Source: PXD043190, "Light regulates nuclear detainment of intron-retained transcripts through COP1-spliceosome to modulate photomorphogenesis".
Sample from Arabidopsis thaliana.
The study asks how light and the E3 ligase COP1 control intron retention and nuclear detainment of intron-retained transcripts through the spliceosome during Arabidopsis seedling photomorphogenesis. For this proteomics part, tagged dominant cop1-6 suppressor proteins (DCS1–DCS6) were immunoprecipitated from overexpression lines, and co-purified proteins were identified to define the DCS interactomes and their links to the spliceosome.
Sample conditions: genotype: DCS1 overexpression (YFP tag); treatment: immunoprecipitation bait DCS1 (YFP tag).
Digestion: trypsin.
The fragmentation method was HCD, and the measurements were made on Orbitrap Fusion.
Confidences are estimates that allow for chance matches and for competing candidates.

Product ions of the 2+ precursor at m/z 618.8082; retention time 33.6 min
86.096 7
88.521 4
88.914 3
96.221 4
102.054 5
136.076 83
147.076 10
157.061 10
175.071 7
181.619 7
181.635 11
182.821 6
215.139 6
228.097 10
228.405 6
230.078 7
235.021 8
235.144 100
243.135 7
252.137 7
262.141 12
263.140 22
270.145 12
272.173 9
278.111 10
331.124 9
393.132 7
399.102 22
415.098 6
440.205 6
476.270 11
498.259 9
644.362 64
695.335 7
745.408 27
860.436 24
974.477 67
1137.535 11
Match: VYNDTPATIDK
Reliability: 75%
Next best: VYNDTPATLDK (confidence 20%)
Leucine and isoleucine cannot be told apart here.
Measured neutral mass: 1235.602 Da
What each peak is for the first candidate: 262.141 = y2, 476.270 = y4, 644.362 = y6, 745.408 = y7, 860.436 = y8, 974.477 = y9, 1137.535 = y10, 263.140 = b2, 235.144 = a2, 215.139 = internal TI, 230.078 = internal ND, 252.137 = internal TPA-H2O, 270.145 = internal TPA, 278.111 = internal YN, 331.124 = internal NDT, 498.259 = internal PATID, 86.096 = L/I immonium, 136.076 = Y immonium